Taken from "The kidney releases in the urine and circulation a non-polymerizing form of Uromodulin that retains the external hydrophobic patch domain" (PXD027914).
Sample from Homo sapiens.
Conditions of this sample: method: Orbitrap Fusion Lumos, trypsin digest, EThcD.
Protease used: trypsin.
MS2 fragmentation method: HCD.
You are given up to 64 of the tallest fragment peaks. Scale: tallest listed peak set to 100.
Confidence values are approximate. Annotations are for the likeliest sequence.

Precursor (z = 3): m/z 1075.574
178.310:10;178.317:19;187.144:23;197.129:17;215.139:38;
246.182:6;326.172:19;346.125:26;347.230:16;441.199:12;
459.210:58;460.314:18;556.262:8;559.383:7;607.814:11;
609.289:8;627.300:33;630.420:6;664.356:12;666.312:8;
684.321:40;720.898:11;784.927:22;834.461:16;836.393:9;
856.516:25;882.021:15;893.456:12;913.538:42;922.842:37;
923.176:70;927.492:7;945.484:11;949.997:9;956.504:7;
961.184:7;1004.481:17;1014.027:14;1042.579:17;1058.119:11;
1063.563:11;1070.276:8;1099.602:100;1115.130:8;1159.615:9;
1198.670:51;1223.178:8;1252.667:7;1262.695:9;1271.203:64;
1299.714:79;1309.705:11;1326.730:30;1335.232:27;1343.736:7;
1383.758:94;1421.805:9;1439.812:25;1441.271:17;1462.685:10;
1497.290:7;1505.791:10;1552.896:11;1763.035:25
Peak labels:
m/z 246.182: y2 +VK
m/z 347.230: y3 +T
m/z 460.314: y4 +L
m/z 559.383: y5 +V
m/z 630.420: y6 +A
m/z 856.516: y8 +PE
m/z 913.538: y9 +G
m/z 1042.579: y10 +E
m/z 1099.602: y11 +G
m/z 1198.670: y12 +V
m/z 1326.730: y13 +Q
m/z 1439.812: y14 +L
m/z 1552.896: y15 +L
m/z 1763.035: y17 +PL
m/z 882.021: y17²⁺
m/z 1115.130: y21²⁺
m/z 1271.203: y24²⁺ +PSQ
m/z 1299.714: y25²⁺ +G
m/z 1335.232: y26²⁺ +A
m/z 1383.758: y27²⁺ +P
m/z 1441.271: y28²⁺ +D
m/z 961.184: y28³⁺
m/z 1505.791: y29²⁺ +E
m/z 215.139: b2 +LT
m/z 459.210: b4 +ED
m/z 556.262: b5 +P
m/z 627.300: b6 +A
m/z 684.321: b7 +G
m/z 1462.685: b14
m/z 893.456: b17²⁺ +PLL
m/z 949.997: b18²⁺ +L
m/z 1014.027: b19²⁺ +Q
m/z 1063.563: b20²⁺ +V
m/z 1309.705: y13-NH3
m/z 1421.805: y14-H2O
m/z 1262.695: y24-NH3²⁺
m/z 1497.290: y29-NH3²⁺
m/z 197.129: b2-H2O
m/z 326.172: b3-H2O
m/z 441.199: b4-H2O
m/z 609.289: b6-H2O
m/z 666.312: b7-H2O
m/z 187.144: a2
m/z 346.125: int(TED)
Candidate: LTEDPAGPSQN(deam)LTHPLLLQVGEGPEAVLTVK (confidence 85%) / something else (confidence 15%)
Mods: deamidation on N11 | Molecular formula: C143H234N36O48 | Calculated monoisotopic mass: 3223.6976 Da | Matched intensity: 78% | Source protein: Inter-alpha-trypsin inhibitor heavy chain H5 (ITIH5, Q86UX2) | Residues: 852-882 | Taxon: Homo sapiens | Measured neutral mass: 3223.700 Da